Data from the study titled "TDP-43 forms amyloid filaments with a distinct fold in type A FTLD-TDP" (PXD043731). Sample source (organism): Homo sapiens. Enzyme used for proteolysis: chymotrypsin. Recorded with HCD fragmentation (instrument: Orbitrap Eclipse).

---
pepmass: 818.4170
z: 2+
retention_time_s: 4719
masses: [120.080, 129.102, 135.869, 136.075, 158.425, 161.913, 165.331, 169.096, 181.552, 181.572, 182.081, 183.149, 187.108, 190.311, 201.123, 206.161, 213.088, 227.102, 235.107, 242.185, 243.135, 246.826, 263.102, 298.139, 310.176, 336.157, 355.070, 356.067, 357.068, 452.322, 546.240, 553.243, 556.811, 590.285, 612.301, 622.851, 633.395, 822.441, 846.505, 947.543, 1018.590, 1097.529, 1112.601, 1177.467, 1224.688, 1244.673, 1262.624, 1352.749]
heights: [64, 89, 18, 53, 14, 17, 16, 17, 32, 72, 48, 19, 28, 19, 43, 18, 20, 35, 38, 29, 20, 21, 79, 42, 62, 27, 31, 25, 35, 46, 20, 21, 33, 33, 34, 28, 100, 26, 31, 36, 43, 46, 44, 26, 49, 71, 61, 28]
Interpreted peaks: [(633.395, "y5"), (263.102, "b2"), (1244.673, "y12"), (120.080, "immonium F"), (310.176, "y2"), (136.075, "immonium Y"), (182.081, "y1"), (452.322, "PILK internal"), (1018.590, "y10"), (298.139, "PEA internal"), (235.107, "a2"), (947.543, "y9"), (846.505, "y8"), (622.851, "y12++")]
Match: FDEPEATGGVPILKY (confidence 99%)
PTMs: none
Monoisotopic mass: 1634.8192 Da
Error: +0.2 ppm
Residues whose order the peaks leave open: F1-D2, P4-E5, G8-V10, P11-L13